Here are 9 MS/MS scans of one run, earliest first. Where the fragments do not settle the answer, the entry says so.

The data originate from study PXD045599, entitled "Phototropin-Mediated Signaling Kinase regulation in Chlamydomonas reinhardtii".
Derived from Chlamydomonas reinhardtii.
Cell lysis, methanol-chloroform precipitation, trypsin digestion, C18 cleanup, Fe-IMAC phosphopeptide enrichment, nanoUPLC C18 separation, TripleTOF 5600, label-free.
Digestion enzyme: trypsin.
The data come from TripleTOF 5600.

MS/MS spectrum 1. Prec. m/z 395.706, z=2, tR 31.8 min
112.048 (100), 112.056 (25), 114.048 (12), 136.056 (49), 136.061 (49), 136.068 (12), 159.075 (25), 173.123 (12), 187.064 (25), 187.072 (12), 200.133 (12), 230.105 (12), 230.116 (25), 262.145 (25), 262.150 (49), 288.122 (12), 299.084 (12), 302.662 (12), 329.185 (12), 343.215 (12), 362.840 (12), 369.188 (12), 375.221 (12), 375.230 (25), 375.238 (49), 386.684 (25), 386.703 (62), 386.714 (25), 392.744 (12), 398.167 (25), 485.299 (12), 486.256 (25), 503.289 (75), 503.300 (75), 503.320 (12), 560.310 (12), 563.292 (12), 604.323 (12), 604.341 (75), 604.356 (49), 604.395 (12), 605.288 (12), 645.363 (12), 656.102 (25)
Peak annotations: 262.150 = y2, 375.238 = y3, 503.289 = y4, 604.341 = y5, 187.072 = b2, 288.122 = b3, 329.185 = y6-18(2+), 398.167 = b4-18, 159.075 = a2, 386.703 = p-18(2+)
First choice: DATQISR
Est. probability: 90%
Alternatives: nothing close
Measured neutral mass: 789.397 Da

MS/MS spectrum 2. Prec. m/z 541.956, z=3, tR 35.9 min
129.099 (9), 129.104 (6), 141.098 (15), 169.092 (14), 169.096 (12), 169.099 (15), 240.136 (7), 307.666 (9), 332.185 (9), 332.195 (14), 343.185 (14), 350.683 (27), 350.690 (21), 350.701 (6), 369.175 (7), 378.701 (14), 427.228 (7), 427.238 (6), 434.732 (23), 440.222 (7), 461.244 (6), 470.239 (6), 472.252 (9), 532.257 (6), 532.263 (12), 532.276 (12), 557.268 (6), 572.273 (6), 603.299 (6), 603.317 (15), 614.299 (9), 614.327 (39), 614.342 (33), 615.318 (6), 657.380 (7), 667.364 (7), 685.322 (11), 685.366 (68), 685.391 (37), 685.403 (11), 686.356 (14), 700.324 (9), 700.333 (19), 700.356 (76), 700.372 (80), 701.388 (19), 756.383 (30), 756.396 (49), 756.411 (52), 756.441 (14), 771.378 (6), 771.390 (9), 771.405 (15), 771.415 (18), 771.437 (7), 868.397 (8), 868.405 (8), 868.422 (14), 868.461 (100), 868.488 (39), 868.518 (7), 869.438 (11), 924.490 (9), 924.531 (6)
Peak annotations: 332.195 = y4, 461.244 = y5, 532.276 = y6, 603.317 = y7, 700.356 = y8, 350.683 = y8(2+), 771.405 = y9, 868.461 = y10, 434.732 = y10(2+), 470.239 = y11(2+), 472.252 = b6, 614.327 = b8, 307.666 = b8(2+), 685.366 = b9, 343.185 = b9(2+), 756.396 = b10, 378.701 = b10(2+), 427.228 = b11(2+), 924.490 = b12, 129.104 = y1-18, 667.364 = b9-18, 169.099 = AP internal, 240.136 = AAP internal, 369.175 = PAAE internal
First choice: KSGGAAAAAAPAPAAEAGGK
Est. probability: 99%
Alternatives: nothing close
Measured neutral mass: 1622.846 Da

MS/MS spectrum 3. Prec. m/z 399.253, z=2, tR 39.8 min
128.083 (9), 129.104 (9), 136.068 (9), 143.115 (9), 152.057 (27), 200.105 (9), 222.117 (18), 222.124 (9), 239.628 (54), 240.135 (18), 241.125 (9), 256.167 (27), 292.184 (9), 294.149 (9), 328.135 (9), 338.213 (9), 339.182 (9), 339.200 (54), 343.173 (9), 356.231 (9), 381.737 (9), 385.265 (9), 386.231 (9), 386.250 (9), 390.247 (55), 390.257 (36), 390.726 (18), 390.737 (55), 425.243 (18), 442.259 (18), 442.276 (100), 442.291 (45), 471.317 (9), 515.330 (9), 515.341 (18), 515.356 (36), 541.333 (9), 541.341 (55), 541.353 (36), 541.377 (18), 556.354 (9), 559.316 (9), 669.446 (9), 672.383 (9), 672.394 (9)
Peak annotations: 442.276 = y4, 541.341 = y5, 669.446 = y6, 356.231 = b3, 425.243 = y4-17, 240.135 = b2-17, 338.213 = b3-18, 339.200 = b3-17, 390.247 = p-18(2+), 390.737 = p-17(2+)
First choice: QKVPGLR
Est. probability: 85%
Alternatives: nothing close
Measured neutral mass: 796.491 Da

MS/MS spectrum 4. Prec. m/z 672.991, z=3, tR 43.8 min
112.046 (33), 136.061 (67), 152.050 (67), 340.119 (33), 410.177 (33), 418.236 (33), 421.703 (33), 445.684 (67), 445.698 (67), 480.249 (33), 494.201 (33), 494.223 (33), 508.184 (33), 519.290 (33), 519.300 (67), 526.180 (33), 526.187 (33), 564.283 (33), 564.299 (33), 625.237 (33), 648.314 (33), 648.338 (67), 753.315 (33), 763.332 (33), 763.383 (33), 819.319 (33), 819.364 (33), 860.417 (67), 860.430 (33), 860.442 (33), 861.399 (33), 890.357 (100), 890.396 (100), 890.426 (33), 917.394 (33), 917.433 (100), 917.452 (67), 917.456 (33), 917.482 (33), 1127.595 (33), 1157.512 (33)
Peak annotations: 418.236 = y4, 519.290 = y5, 648.338 = y6, 860.417 = y8, 917.433 = y9, 564.283 = y11(2+), 526.187 = b5, 410.177 = b8(2+), 445.684 = b9(2+), 494.223 = b10(2+), 1157.512 = b12, 421.703 = y8-18(2+), 508.184 = b5-18, 480.249 = PLGPD internal
First choice: ADSHDVHGAPLGPDETAATR
Est. probability: 90%
Alternatives: nothing close
Measured neutral mass: 2015.951 Da

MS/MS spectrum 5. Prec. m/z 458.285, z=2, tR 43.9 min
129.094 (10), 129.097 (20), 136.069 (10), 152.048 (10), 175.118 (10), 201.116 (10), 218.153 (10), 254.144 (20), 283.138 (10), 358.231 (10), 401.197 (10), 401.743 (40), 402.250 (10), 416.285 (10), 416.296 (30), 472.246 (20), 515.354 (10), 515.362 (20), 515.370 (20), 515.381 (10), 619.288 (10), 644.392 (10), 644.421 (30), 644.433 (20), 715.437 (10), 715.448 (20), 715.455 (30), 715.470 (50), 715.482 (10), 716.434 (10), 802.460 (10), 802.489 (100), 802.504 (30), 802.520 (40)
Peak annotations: 175.118 = y1, 416.296 = y3, 515.370 = y4, 644.421 = y5, 715.448 = y6, 358.231 = y6(2+), 802.489 = y7, 401.743 = y7(2+), 401.197 = b4
First choice: ISAEVLKR
Est. probability: 99%
Alternatives: nothing close
Measured neutral mass: 914.555 Da

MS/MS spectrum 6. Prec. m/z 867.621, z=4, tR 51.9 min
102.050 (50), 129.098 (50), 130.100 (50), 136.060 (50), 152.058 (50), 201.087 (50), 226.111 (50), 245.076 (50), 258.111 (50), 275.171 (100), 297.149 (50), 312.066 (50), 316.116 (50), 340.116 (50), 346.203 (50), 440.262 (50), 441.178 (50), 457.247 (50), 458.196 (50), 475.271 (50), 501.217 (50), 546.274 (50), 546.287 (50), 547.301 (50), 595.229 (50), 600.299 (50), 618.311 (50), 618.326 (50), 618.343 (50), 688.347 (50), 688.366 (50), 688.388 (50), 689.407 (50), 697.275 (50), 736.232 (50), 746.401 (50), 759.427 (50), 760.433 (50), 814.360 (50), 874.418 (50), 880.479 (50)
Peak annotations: 275.171 = y3, 346.203 = y4, 546.287 = y6, 688.366 = y8, 874.418 = y10, 201.087 = b2, 458.196 = b5, 814.360 = b9, 457.247 = y5-18, 600.299 = y7-17, 697.275 = b8-18, 316.116 = ADE internal
First choice: EAAADEAGVEDEAAAKPDVEGDGGS[+79.9663]GDDAAAAEAGAK
Est. probability: 60%
Alternatives: nothing close
Measured neutral mass: 3466.455 Da

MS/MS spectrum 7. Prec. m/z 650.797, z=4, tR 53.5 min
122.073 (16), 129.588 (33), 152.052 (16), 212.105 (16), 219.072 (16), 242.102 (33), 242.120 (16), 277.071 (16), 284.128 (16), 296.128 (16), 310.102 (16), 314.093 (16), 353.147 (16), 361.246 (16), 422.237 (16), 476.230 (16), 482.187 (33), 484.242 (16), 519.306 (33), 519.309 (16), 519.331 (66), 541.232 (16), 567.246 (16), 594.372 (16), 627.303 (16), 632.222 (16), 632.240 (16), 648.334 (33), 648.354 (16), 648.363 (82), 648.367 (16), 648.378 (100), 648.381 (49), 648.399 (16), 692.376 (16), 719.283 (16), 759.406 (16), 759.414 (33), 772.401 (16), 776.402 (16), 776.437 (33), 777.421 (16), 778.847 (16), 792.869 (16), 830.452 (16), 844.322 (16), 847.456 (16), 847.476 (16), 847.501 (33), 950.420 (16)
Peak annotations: 361.246 = y3, 519.309 = y5, 648.354 = y6, 776.402 = y7, 847.456 = y8, 632.222 = b5
First choice: AM[+15.9949]EM[+15.9949]HPDKVS[+79.9663]IDDTAAQESATLK
Est. probability: 65%
Alternatives: AM[+15.9949]EM[+15.9949]HPDKVSIDDT[+79.9663]AAQESATLK, probability 20%
Same sequence; the site is what is uncertain.
Measured neutral mass: 2599.159 Da

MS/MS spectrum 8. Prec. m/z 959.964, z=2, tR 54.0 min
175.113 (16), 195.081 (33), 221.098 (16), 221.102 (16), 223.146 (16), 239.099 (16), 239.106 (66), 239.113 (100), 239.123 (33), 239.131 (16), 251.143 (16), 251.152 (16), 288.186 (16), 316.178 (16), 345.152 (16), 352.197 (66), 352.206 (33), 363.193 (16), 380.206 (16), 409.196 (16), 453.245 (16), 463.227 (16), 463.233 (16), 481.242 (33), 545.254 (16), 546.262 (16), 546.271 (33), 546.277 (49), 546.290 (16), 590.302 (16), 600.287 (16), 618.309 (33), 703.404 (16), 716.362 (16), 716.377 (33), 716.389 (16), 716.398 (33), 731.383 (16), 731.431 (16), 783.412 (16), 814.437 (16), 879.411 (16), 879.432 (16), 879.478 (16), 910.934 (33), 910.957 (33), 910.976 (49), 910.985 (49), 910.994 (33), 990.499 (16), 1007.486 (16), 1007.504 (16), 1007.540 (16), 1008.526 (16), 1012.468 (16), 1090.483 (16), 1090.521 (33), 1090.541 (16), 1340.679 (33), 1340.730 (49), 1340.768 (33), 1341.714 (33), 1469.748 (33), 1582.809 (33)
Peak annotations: 546.262 = y5, 716.362 = y7, 879.432 = y8, 1007.486 = y9, 239.113 = b2, 352.197 = b3, 481.242 = b4, 618.309 = b5, 731.383 = b6, 1090.521 = y10-98, 1340.679 = y12-98, 1582.809 = y14-98, 221.102 = b2-18, 463.233 = b4-18, 600.287 = b5-18, 453.245 = a4, 590.302 = a5, 910.957 = p-98(2+)
First choice: THIEHIT[+79.9663]QYGIGNEAR
Est. probability: 99%
Alternatives: nothing close
Measured neutral mass: 1917.913 Da

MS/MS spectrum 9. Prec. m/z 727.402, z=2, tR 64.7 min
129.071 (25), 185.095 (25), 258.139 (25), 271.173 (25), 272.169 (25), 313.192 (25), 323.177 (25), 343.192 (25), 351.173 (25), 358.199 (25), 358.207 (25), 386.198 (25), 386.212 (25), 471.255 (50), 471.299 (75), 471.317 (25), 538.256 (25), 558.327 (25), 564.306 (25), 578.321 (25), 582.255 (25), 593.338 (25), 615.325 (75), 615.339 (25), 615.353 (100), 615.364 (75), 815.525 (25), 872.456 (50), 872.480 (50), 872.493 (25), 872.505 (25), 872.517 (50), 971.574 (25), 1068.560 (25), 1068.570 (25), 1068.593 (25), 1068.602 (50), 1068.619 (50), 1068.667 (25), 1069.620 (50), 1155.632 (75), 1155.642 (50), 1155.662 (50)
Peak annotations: 471.299 = y5, 558.327 = y6, 615.339 = y7, 872.480 = y10, 1068.602 = y12, 1155.642 = y13, 578.321 = y13(2+), 386.198 = b5, 564.306 = b7-18, 358.207 = a5
First choice: GAGLSPVGSIGSPGGLK
Est. probability: 90%
Alternatives: nothing close
Measured neutral mass: 1452.789 Da